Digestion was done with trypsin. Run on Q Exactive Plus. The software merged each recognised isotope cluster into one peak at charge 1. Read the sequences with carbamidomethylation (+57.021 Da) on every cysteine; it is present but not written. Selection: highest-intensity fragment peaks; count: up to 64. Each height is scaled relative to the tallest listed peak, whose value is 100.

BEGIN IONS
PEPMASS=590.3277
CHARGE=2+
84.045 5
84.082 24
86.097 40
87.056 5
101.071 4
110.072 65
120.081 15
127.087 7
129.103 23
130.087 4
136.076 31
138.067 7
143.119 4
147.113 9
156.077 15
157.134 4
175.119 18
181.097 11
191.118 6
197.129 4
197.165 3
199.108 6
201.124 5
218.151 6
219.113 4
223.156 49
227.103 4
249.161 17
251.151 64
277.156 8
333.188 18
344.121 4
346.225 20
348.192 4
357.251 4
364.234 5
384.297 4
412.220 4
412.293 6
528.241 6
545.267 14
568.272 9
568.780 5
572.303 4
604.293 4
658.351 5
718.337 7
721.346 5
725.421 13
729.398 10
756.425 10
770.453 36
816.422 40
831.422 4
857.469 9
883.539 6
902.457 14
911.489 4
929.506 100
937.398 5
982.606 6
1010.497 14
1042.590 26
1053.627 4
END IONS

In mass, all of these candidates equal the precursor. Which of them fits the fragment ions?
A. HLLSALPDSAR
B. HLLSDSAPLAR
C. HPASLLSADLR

Option: A; peptide: HLLSALPDSAR. Per candidate, the matched b and y ions number 10 for A, 7 for B and 2 for C.

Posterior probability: 99%
Explained peaks:
m/z 86.097: immonium L/I
m/z 110.072: immonium H
m/z 175.119: y1
m/z 201.124: LS internal
m/z 223.156: a2
m/z 251.151: b2
m/z 333.188: y3
m/z 346.225: b3-18
m/z 364.234: b3
m/z 528.241: y5-17
m/z 545.267: y5
m/z 658.351: y6
m/z 729.398: y7
m/z 816.422: y8
m/z 911.489: y9-18
m/z 929.506: y9
m/z 1042.590: y10